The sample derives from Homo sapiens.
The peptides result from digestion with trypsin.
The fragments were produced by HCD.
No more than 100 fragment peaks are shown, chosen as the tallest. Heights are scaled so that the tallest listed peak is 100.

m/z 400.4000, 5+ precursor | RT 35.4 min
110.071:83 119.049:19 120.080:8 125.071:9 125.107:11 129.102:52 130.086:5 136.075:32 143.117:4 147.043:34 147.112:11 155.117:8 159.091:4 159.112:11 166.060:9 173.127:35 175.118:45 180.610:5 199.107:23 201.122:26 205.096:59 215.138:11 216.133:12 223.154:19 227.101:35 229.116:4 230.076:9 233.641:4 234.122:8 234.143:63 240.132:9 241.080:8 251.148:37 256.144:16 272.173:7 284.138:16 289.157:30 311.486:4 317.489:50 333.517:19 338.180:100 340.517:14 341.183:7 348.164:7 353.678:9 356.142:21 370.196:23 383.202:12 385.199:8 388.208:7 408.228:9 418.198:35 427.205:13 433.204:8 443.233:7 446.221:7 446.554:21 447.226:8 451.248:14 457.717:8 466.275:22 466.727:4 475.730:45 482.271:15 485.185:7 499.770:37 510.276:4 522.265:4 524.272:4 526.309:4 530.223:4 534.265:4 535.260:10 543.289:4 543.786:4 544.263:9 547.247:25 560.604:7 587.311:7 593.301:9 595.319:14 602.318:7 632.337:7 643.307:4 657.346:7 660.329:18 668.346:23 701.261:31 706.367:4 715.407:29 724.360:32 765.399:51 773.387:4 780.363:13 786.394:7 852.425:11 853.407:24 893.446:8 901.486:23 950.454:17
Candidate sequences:
1) (+42.01)-YLDNIHLHPEEEKYR - strong
Modifications: acetylation on the N-terminus | Intensity explained: 40% | Bond coverage: 11 of 14 | Source protein: UBX domain-containing protein 6 (UBXN6, Q9BZV1) | Location: 181-195 | Residues whose order the peaks leave open: Y1-L2, N4-I5, H6-L7
Fragment annotation: [(110.071, "immonium H"), (136.075, "immonium Y"), (175.118, "y1"), (233.641, "y3^2+"), (289.157, "y4-18^2+"), (317.489, "y7^3+"), (338.180, "y2"), (353.678, "y5-18^2+"), (356.142, "internal-PEE"), (388.208, "internal-HLH"), (418.198, "y6-18^2+"), (427.205, "y6^2+"), (446.554, "y10^3+"), (447.226, "b7-18^2+"), (466.275, "y3"), (466.727, "y7-18^2+"), (475.730, "y7^2+"), (485.185, "internal-PEEE"), (522.265, "y12^3+"), (530.223, "b4-18"), (535.260, "y8-18^2+"), (544.263, "y8^2+"), (560.604, "y13^3+"), (595.319, "y4"), (643.307, "b5-18"), (660.329, "y10-18^2+"), (724.360, "y5"), (780.363, "b6-18"), (853.407, "y6"), (893.446, "b7-18"), (950.454, "y7")]